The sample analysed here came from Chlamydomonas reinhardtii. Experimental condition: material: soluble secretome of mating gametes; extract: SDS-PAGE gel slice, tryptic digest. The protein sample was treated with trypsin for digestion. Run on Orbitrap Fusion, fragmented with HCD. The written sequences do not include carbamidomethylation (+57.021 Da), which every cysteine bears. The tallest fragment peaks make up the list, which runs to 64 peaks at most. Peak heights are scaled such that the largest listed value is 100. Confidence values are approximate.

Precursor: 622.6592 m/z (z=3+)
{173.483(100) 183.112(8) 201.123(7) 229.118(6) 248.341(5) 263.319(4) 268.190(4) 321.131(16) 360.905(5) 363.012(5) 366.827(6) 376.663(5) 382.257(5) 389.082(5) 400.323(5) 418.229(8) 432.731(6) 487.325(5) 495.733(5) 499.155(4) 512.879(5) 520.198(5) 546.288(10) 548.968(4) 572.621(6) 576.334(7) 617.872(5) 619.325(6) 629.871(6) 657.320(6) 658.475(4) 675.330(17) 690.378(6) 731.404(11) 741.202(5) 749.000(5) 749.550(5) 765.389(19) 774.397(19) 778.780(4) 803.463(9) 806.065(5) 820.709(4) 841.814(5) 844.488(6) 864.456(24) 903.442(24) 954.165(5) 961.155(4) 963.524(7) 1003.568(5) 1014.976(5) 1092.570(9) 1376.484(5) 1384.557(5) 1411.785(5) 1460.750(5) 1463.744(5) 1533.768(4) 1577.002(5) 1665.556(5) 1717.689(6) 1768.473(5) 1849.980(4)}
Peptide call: AVGHAVTEVVEVEQAAEK
Est. probability: 0.90
Monoisotopic mass: 1864.9531 Da; Precursor error: +1.5 ppm; Bond coverage: 7 of 17; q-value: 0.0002; Measured neutral mass: 1864.956 Da; Residues the ladder does not order: A1-E8, A15-K18
Interpreted peaks:
  418.229 y4
  546.288 y5
  675.330 y6
  774.397 y7
  903.442 y8
  765.389 b8
  864.456 b9
  432.731 b9 2+
  963.524 b10
  1092.570 b11
  657.320 y6-H2O